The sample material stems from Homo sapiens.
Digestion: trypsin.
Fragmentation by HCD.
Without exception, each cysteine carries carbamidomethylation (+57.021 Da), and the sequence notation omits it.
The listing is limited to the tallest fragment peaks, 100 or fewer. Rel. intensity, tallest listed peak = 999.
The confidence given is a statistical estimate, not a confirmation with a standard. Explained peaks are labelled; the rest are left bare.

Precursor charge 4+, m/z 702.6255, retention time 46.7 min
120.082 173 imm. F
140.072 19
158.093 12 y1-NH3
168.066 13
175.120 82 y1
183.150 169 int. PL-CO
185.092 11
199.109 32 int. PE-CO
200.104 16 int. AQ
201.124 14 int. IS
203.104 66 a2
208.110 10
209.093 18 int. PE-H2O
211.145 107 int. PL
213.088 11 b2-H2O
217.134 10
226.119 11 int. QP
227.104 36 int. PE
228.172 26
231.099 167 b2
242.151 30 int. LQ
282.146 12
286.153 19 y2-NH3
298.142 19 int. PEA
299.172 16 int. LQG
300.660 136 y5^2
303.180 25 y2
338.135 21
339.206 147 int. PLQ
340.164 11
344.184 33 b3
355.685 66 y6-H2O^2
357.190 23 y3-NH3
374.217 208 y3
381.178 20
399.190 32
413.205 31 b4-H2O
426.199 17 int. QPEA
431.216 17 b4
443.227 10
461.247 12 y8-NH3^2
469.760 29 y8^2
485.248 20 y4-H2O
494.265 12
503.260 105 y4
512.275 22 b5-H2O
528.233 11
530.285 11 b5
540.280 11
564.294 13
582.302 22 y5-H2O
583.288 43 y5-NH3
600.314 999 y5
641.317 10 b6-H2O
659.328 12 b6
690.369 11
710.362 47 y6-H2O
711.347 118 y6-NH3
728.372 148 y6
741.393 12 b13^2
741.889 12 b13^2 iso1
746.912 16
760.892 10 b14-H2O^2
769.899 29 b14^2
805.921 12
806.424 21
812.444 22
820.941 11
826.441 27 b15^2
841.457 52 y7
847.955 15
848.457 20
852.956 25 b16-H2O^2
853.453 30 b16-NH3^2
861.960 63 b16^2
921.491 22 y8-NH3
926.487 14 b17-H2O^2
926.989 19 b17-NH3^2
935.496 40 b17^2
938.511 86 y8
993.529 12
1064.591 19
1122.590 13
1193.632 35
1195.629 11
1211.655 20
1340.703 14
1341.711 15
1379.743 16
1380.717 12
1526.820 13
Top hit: TEISVESKHQTLQGLAFPLQPEAQR (0.99)
Elemental formula: C123H199N35O40 | Calculated monoisotopic mass: 2806.4614 Da | Precursor mass error: +4.1 ppm | Cleavages seen: 17 of 24 | Source protein: Twinfilin-2 (TWF2, Q6IBS0) | Taxon: Homo sapiens | Residues the ladder does not order: T1-E2, S7-Q13